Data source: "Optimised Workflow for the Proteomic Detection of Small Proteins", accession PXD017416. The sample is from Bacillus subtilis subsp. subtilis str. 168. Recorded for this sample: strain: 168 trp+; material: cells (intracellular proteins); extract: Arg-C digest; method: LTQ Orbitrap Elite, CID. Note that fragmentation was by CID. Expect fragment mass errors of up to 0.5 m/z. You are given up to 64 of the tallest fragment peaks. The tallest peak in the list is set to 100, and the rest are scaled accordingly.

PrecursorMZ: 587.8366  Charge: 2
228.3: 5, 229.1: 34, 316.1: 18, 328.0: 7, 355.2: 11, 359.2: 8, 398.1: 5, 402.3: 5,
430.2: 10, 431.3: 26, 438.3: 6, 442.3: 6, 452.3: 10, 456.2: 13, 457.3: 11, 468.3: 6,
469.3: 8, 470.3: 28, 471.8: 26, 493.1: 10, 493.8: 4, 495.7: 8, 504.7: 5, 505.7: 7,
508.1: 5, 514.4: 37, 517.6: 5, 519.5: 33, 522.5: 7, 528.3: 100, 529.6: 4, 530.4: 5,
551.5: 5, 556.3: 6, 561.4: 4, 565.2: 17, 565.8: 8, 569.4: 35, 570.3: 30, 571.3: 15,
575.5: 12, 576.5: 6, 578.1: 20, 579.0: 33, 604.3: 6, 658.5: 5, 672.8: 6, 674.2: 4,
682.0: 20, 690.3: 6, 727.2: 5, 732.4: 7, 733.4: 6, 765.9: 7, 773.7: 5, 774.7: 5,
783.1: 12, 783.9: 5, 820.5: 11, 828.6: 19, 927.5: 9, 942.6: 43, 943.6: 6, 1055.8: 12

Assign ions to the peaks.
355.2 b3, 528.3 b10^2+, 579.0 precursor-H2O^2+, 604.3 y6, 658.5 b6, 820.5 y8, 828.6 b8, 942.6 b9, 943.6 b9 M+1, 1055.8 b10

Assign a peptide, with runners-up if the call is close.
- KILSESGLNIT, 0.99

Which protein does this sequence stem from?
Succinate--CoA ligase [ADP-forming] subunit beta (sucC, P80886), residues 359 to 369.